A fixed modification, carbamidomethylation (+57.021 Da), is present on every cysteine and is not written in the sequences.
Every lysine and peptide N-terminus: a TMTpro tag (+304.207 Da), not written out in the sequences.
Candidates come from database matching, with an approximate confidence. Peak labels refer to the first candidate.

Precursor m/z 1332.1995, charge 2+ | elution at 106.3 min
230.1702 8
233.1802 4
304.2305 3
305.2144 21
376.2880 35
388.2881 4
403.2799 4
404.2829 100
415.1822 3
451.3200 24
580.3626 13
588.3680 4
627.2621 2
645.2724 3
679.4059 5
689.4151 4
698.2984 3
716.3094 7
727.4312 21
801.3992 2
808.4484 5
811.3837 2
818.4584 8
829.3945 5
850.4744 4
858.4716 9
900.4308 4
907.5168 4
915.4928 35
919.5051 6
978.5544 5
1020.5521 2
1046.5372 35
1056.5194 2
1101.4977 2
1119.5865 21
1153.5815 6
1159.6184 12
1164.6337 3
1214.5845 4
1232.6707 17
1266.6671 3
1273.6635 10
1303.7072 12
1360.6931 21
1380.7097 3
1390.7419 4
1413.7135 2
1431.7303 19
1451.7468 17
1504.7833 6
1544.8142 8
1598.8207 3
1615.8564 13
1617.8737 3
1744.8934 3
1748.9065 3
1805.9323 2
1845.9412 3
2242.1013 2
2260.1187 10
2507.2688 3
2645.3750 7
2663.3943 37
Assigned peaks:
305.2144,tag ion
376.2880,a1
404.2829,b1
415.1822,int(PSTE)
451.3200,y1
580.3626,y2
588.3680,b3
645.2724,int(PSTETE)
689.4151,b4
727.4312,y3
818.4584,b5
858.4716,y4
915.4928,y5
919.5051,b6
1046.5372,y6
1119.5865,b8
1159.6184,y7
1232.6707,b9
1273.6635,y8
1303.7072,b10
1360.6931,y9
1390.7419,b11
1413.7135,y10-18
1431.7303,y10
1504.7833,b12
1544.8142,y11
1598.8207,y12-17
1615.8564,y12
1617.8737,b13
1744.8934,y13
1748.9065,b14
1805.9323,b15
1845.9412,y14
2242.1013,y18-18
2260.1187,y18
2663.3943,parent
Candidate peptides:
1. VPSTETEALASNLMGMFEK	confident
Mods: only the fixed ones
Elemental formula: C104[13C]14H193N23[15N]4O37S2
Calculated monoisotopic mass: 2662.3843 Da
Matched intensity: 81%
Bond coverage: 17 of 18
Source protein: Rab GDP dissociation inhibitor alpha (Gdi1, P50398)
Order not fixed by the main ion series: P2-S3

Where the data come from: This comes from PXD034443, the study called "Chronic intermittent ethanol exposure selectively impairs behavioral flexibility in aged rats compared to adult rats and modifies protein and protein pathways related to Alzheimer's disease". Taxonomy: Rattus norvegicus. Experimental condition: material: hippocampus; time: young adult (8 weeks old at start); tmt mix: ethanol gavage and water gavage rats; fraction: 9. Cleavage enzyme: trypsin. Note that the instrument was Q Exactive HF.